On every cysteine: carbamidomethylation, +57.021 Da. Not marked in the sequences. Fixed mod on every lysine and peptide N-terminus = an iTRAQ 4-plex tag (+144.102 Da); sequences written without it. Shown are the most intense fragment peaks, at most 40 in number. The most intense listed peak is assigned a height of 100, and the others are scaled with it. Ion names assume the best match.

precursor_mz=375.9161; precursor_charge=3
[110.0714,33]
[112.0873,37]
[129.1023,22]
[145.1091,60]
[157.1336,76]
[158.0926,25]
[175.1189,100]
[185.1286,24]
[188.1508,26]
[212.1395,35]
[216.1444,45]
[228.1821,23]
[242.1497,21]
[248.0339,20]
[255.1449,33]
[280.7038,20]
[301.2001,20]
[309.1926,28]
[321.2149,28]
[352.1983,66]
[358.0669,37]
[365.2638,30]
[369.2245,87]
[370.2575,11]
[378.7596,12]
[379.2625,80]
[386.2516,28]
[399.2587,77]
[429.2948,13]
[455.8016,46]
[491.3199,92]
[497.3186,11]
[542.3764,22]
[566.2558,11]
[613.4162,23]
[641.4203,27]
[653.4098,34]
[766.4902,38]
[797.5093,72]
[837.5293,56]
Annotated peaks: {"y1": 175.1189, "y3": 369.2245, "y4": 641.4203, "y4++": 321.2149, "y6": 797.5093, "y6++": 399.2587, "y7++": 455.8016, "b1": 216.1444, "b3": 386.2516, "b5++": 379.2625, "y1-NH3": 158.0926, "y2-NH3": 255.1449, "y3-NH3": 352.1983, "b5-H2O++": 370.2575, "a1": 188.1508, "internal GVK": 429.2948, "internal IGVK": 542.3764, "imm. R-NH3": 112.0873, "tag ion": 145.1091}
Top candidate: AIGVKPPR - 99%
PTMs: only the fixed ones; Formula: C46[13C]6H92N14[15N]2O11; Intensity explained: 57%; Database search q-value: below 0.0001; Order not shown by the fragments: none

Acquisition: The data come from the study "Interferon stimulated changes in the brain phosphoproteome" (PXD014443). Species of origin: Mus musculus. Experimental condition: material: primary astrocytes; extract: singly phosphorylated peptides; fraction: 2. Digestion enzyme: trypsin. The measurements were made on Q Exactive.